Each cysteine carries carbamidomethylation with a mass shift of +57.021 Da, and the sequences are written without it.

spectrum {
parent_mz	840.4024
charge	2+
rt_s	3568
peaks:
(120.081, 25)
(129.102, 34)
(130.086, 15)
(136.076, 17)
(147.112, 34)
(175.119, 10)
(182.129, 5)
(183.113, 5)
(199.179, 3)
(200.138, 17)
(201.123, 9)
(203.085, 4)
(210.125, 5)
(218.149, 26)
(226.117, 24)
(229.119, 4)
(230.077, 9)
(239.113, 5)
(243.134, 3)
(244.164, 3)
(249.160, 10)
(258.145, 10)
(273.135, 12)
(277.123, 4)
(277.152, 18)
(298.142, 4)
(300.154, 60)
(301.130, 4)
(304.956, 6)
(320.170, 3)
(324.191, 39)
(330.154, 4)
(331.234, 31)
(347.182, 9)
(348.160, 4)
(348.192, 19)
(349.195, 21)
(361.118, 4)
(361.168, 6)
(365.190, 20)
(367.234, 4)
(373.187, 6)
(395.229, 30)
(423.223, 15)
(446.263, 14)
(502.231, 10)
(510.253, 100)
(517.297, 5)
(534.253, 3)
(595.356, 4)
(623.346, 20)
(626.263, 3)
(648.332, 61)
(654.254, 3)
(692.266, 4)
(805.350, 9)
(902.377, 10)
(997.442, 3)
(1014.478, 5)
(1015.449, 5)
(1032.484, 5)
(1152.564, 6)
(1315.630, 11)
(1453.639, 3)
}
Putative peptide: QVHYN(+0.98)EFIPQFEK
Posterior probability: 85%
Mods: deamidation on N5; Mass error: -5.3 ppm; Bond coverage: 5 of 12; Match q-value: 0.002; Species: Mus musculus; Order taken from the database: Q1-H3, N5-I8, P9-Q10, F11-E12
Annotation:
y1 147.112
y3 423.223
y5 648.332
y9 1152.564
y10 1315.630
b3 365.190
b8 1032.484
y1-H2O 129.102
y1-NH3 130.086
y2-H2O 258.145
y4-NH3 534.253
b2-H2O 210.125
b3-H2O 347.182
b3-NH3 348.160
b4-H2O 510.253
b5-NH3 626.263
b7-NH3 902.377
b8-H2O 1014.478
b8-NH3 1015.449
a2 200.138
PQ internal 226.117
HY-CO internal 273.135
HY internal 301.130
PQF internal 373.187
PQFE internal 502.231
imm F 120.081
imm Y 136.076

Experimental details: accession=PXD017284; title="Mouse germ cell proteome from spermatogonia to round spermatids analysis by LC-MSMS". Source species: Mus musculus. The sample: material: male germ cells; fraction: fraction 1. Proteolytic enzyme: trypsin. The instrument was Q Exactive HF, and the fragmentation method was HCD.